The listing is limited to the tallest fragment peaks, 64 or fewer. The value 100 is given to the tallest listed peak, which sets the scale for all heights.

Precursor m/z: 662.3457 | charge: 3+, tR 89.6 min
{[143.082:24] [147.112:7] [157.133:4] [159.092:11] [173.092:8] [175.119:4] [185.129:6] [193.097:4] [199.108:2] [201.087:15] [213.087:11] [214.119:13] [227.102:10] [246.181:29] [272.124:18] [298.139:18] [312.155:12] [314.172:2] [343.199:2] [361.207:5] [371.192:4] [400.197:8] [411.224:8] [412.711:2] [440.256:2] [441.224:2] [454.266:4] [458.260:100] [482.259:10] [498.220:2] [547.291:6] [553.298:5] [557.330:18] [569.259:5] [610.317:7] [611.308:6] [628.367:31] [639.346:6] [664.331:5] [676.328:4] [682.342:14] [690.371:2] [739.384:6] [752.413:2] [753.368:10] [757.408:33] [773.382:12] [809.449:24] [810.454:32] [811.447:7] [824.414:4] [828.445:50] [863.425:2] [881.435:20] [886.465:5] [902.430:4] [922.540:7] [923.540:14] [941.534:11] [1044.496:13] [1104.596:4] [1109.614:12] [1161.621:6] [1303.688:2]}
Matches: {"AAEPEALAAGYLAEAVPDVK": "99%"}
Modified residues: none
Formula: C89H141N21O30
Mass error: -0.0 ppm
Share of listed intensity explained: 71%
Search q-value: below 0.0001
Source protein: Small ribosomal subunit protein bS1 (Pden_4458, A1BAH8)
Annotated peaks: 143.08 b2, 147.11 y1, 157.13 internal-AL-CO, 173.09 internal-AE-CO, 185.13 internal-AL, 199.11 internal-EP-CO, 201.09 internal-AE, 213.09 internal-PD, 227.10 internal-EP, 246.18 y2, 272.12 b3, 298.14 internal-AEP, 312.16 internal-VPD, 314.17 internal-EAL, 343.20 y3-H2O, 361.21 y3, 371.19 internal-AEAV, 411.22 internal-PEAL, 458.26 y4, 482.26 internal-PEALA, 498.22 b5, 553.30 internal-PEALAA, 557.33 y5, 569.26 b6, 628.37 y6, 664.33 b7-H2O, 682.34 b7, 757.41 y7, 824.41 b9, 828.45 y8, 863.43 b10-H2O, 881.44 b10, 941.53 y9, 1044.50 b11, 1104.60 y10, 1161.62 y11, 1303.69 y13

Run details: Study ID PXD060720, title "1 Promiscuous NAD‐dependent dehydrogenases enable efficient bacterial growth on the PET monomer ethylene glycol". The biological material was derived from Paracoccus denitrificans SD1. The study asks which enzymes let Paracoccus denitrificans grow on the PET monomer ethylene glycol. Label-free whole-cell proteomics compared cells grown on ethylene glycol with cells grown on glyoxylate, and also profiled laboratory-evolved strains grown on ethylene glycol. Conditions of this sample: material: cells. Proteolysis: trypsin. Spectra were acquired by HCD fragmentation; the instrument was Orbitrap Exploris 480.